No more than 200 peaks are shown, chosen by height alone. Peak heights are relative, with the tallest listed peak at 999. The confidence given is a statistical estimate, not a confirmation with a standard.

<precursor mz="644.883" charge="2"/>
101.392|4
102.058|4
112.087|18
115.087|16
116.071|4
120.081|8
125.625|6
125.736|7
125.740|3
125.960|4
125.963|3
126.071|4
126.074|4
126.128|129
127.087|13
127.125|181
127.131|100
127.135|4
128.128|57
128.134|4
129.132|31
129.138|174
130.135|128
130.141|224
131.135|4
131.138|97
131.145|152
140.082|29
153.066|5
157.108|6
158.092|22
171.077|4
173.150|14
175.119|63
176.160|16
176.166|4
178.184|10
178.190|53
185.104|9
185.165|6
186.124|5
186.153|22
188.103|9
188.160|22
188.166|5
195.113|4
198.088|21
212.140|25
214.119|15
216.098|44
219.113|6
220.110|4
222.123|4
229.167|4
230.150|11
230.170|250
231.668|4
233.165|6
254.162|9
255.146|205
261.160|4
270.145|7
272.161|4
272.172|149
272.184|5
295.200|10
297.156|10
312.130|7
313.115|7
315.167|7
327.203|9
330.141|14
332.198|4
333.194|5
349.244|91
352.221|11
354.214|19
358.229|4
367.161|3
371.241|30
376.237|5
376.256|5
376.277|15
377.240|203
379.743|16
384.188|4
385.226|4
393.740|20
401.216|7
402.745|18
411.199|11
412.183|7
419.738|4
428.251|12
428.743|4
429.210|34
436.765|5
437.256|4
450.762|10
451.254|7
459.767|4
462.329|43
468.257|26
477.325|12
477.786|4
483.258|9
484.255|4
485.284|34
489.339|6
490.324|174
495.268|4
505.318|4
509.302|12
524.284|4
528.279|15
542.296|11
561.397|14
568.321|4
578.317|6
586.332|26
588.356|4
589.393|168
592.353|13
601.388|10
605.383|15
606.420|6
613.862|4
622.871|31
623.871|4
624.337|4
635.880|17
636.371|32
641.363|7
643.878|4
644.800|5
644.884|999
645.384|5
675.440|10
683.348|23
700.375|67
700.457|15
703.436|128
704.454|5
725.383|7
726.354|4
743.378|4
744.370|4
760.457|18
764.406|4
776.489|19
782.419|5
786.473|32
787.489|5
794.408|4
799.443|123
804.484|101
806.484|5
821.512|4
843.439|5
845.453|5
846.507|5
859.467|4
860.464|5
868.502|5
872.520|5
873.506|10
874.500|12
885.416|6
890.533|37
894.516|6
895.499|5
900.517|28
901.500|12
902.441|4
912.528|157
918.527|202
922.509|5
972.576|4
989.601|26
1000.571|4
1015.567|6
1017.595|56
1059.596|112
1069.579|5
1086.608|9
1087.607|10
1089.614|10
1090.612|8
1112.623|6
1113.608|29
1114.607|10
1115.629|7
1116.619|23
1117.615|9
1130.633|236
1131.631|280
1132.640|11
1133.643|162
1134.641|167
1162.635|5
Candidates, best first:
1) (+229.16)-FIVNTNVPR: 99%
PTMs: a TMT 6/10/11-plex tag on the N-terminus | Intensity explained: 72% | Backbone bonds with an ion: 8 of 8 | Protein's organism: Homo sapiens | Specificity: one end was not made by the enzyme | Residues the ladder does not order: none
Identified fragments: 112.087 (imm R-NH3), 120.081 (imm F), 126.128 (reporter ion), 127.125 (reporter ion), 127.131 (reporter ion), 127.135 (reporter ion), 128.128 (reporter ion), 128.134 (reporter ion), 129.132 (reporter ion), 129.138 (reporter ion), 130.135 (reporter ion), 130.141 (reporter ion), 131.135 (reporter ion), 131.138 (reporter ion), 131.145 (reporter ion), 157.108 (y1-H2O), 158.092 (y1-NH3), 175.119 (y1), 186.124 (int. VN-CO), 188.103 (int. NT-CO), 198.088 (int. NT-H2O), 214.119 (int. VN), 216.098 (int. NT), 230.170 (tag ion), 254.162 (y2-H2O), 255.146 (y2-NH3), 272.172 (y2), 297.156 (int. VNT-H2O), 312.130 (int. NTN-H2O), 315.167 (int. VNT), 327.203 (int. IVN), 330.141 (int. NTN), 349.244 (a1), 354.214 (y3-NH3), 371.241 (y3), 377.240 (b1), 428.251 (int. IVNT), 429.210 (int. VNTN), 462.329 (a2), 468.257 (y4-NH3), 485.284 (y4), 490.324 (b2), 561.397 (a3), 568.321 (y5-H2O), 586.332 (y5), 589.393 (b3), 635.880 (precursor-H2O++), 636.371 (precursor-NH3++), 644.884 (precursor++), 645.384 (precursor++ M+1), 675.440 (a4), 683.348 (y6-NH3), 700.375 (y6), 703.436 (b4), 776.489 (a5), 782.419 (y7-NH3), 786.473 (b5-H2O), 799.443 (y7), 804.484 (b5), 890.533 (a6), 894.516 (y8-H2O), 895.499 (y8-NH3), 900.517 (b6-H2O), 901.500 (b6-NH3), 912.528 (y8), 918.527 (b6), 989.601 (a7), 1000.571 (b7-NH3), 1017.595 (b7)

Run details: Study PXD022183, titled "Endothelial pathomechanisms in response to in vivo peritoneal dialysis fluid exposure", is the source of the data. organism=Homo sapiens. Peptides were generated by digestion with trypsin. Acquisition details: instrument Q Exactive, fragmentation HCD.